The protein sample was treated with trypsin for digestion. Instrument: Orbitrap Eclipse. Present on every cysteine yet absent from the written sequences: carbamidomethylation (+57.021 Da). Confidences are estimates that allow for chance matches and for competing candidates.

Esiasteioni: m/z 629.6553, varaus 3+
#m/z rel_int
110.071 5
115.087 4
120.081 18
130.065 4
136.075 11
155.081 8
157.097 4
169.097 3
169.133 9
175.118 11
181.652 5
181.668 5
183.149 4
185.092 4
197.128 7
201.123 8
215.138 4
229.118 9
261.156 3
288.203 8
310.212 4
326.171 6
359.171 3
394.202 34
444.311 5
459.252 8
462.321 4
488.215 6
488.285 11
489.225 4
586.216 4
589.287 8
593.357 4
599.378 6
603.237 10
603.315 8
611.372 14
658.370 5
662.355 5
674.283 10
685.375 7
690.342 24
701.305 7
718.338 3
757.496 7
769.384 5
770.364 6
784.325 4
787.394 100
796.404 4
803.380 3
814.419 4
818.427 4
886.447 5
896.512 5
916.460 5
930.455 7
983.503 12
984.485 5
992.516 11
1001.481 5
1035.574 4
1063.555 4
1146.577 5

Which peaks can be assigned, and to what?
y1+ +R: 175.118
y2+ +L: 288.203
y4+ +AE: 488.285
y5+ +D: 603.315
y6+ +S: 690.342
y7+ +P: 787.394
y7++: 394.202
b2+ +LT: 215.138
b8+: 930.455
b9+ +A: 1001.481
y7-H2O+: 769.384
y7-NH3+: 770.364
b2-H2O+: 197.128
b3-H2O+: 310.212
int. PS-CO: 157.097
int. PS: 185.092
int. PFN: 359.171
int. PFNE: 488.215
int. PFNED: 603.237
imm(F): 120.081

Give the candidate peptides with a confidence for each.
LTLPFNEDAVPSDAELR
Chance of being right: 0.99

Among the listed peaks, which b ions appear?
b2, b8 and b9.

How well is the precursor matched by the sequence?
Against the calculated m/z of 629.6547, the error is +1.0 ppm.